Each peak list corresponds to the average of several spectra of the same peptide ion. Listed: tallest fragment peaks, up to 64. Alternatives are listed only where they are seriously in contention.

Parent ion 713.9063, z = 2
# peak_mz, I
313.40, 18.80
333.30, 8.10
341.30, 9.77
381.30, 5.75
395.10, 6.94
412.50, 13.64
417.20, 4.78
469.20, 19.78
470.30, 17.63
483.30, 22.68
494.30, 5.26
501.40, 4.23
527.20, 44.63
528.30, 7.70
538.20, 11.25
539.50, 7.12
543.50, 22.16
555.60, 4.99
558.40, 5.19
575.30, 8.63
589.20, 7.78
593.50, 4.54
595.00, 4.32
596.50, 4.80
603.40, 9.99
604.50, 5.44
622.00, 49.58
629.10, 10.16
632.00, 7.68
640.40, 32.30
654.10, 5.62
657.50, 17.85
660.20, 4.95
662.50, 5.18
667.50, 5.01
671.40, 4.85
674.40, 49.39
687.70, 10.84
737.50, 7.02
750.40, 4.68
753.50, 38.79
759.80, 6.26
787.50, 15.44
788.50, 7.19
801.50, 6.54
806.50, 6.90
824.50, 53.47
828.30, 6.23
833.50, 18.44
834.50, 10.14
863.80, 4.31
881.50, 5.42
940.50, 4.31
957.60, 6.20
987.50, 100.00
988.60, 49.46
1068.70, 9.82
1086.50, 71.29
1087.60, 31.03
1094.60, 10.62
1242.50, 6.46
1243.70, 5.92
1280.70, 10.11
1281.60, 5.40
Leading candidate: LAGVVYALIGHGEK
Assignment confidence: 0.99
PTMs: none; Calculated monoisotopic mass: 1425.7980 Da; Species: Escherichia coli
Marked peaks: 333.30 (y3), 341.30 (b4), 494.30 (y9^2), 527.20 (y5), 528.30 (y5 13C), 575.30 (a6), 593.50 (y11^2), 603.40 (b6), 622.00 (y12^2), 640.40 (y6), 657.50 (y13^2), 674.40 (b7), 753.50 (y7), 787.50 (b8), 788.50 (b8 13C), 806.50 (y8-18), 824.50 (y8), 957.60 (b10), 987.50 (y9), 988.60 (y9 13C), 1086.50 (y10), 1087.60 (y10 13C), 1094.60 (b11), 1280.70 (b13), 1281.60 (b13 13C)

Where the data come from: The sample material stems from Escherichia coli. Fragmentation technique: CID. Fragment m/z values are accurate only to about 0.5.